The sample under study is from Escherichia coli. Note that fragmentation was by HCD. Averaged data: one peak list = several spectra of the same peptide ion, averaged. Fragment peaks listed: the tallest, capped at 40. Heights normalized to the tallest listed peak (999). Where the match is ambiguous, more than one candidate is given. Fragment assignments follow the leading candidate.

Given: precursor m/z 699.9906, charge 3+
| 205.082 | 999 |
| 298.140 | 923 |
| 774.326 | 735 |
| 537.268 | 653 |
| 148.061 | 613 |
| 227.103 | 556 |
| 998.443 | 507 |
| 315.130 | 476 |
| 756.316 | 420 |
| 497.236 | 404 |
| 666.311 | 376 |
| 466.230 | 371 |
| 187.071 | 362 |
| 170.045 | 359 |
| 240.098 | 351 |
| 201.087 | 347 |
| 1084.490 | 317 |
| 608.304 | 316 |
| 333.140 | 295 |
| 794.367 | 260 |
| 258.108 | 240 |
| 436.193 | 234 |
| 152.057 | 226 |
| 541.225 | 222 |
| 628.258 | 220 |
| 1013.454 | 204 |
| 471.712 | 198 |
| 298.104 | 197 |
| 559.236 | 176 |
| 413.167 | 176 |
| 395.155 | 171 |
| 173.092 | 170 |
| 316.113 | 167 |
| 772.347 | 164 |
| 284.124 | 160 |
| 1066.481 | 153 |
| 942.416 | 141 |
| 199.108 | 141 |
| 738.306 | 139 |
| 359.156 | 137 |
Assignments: y1 (148.061); a2 (173.092); y2-H2O (187.071); b2 (201.087); y2 (205.082); internal EQ-H2O (240.098); internal EQ (258.108); b3-H2O (284.124); internal EAP (298.140); y3-H2O (315.130); y3-NH3 (316.113); y3 (333.140); internal TEQ (359.156); b4-H2O (413.167); internal PAAEQ (497.236); b5-H2O (541.225); b5 (559.236); b6-H2O (628.258); b7-H2O (756.316); y8 (772.347); b7 (774.326); b9 (942.416); b10 (1013.454); b11-H2O (1066.481); b11 (1084.490)
Matches:
1) EATEQSQPAAALEAPAAEQGE	99%
Mods: none; Formula: C86H136N24O37; Calculated mass: 2096.9498 Da; Bond coverage: 10 of 20; Order not shown by the fragments: E1-A2, T3-Q5, S6-Q7, P8-A9, L12-E13, A14-E18